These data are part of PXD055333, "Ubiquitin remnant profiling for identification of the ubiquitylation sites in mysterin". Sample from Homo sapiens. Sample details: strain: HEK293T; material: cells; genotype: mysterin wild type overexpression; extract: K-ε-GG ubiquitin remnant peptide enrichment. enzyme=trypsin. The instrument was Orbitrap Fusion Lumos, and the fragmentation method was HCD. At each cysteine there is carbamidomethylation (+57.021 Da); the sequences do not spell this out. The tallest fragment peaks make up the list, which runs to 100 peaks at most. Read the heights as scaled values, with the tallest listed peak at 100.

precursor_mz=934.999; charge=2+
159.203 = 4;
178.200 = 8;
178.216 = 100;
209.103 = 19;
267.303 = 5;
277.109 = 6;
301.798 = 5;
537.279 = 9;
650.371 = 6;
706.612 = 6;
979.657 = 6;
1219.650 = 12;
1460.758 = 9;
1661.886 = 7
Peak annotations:
m/z 1219.650: y10
m/z 1460.758: y12 +QI
m/z 209.103: b2 +AH
m/z 537.279: b5 +SIQ
m/z 650.371: b6 +I
Candidate peptides:
1. AHSIQIMK(+114.04)VEEIAASK: probable, 85%
Modifications: a diglycine remnant of ubiquitin on K8 | Chemical formula: C80H137N23O26S | Matched intensity: 27% | Bonds covered: 4 of 15 | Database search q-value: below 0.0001 | Protein: Large ribosomal subunit protein eL20 (RPL18A, Q02543) | Position in protein: 121-136 | Organism: Homo sapiens | Residues whose order the peaks leave open: A1-H2, S3-I4, M7-K16